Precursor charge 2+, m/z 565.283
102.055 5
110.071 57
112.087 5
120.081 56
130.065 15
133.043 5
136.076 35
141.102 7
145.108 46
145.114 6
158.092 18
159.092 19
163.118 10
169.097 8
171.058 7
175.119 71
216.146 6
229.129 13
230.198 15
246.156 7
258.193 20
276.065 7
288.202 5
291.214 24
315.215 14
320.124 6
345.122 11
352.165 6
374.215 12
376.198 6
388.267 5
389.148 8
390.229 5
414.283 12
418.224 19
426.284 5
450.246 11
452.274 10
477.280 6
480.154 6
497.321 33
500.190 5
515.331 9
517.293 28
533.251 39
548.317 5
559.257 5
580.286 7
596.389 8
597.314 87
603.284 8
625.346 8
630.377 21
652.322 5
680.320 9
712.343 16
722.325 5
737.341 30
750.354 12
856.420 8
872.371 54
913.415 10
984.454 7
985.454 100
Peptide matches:
* (itraq4)-LC(cam)DFGFAR: good, 90%
* (itraq4)-IC(cam)DFGFAR: speculative, 5%
Formula: C48[13C]3H76N13[15N]O13S | Calculated mass: 1128.5508 Da | Matched intensity: 50% | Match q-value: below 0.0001 | Stretches of unproven order: none
Matched peaks for the leading candidate:
102.055 5 none
110.071 57 none
112.087 5 immonium R-17
120.081 56 immonium F
130.065 15 none
133.043 5 immonium C(cam)
136.076 35 none
141.102 7 none
145.108 46 tag ion
145.114 6 none
158.092 18 y1-17
159.092 19 none
163.118 10 none
169.097 8 none
171.058 7 none
175.119 71 y1
216.146 6 none
229.129 13 y2-17
230.198 15 a1
246.156 7 y2
258.193 20 b1
276.065 7 internal-C(cam)D
288.202 5 none
291.214 24 none
315.215 14 none
320.124 6 internal-DFG
345.122 11 none
352.165 6 internal-FGF
374.215 12 none
376.198 6 y3-17
388.267 5 none
389.148 8 none
390.229 5 a2
414.283 12 none
418.224 19 b2
426.284 5 none
450.246 11 y4
452.274 10 none
477.280 6 none
480.154 6 internal-C(cam)DFG
497.321 33 none
500.190 5 none
515.331 9 none
517.293 28 none
533.251 39 b3
548.317 5 none
559.257 5 none
580.286 7 y5-17
596.389 8 none
597.314 87 y5
603.284 8 none
625.346 8 none
630.377 21 none
652.322 5 a4
680.320 9 b4
712.343 16 y6
722.325 5 none
737.341 30 b5
750.354 12 none
856.420 8 none
872.371 54 y7
913.415 10 none
984.454 7 none
985.454 100 none

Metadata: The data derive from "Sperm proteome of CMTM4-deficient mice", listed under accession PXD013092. Species sampled: Mus musculus. Cmtm4 knockout mice made by CRISPR-Cas9 show male infertility. Sperm proteins from pooled knockout and wild-type mice were compared by iTRAQ-labelled quantitative proteomics. The sample: material: sperm; itraq mix: Cmtm4 knockout and wild type. The proteins underwent trypsin digestion. Instrument | Q Exactive.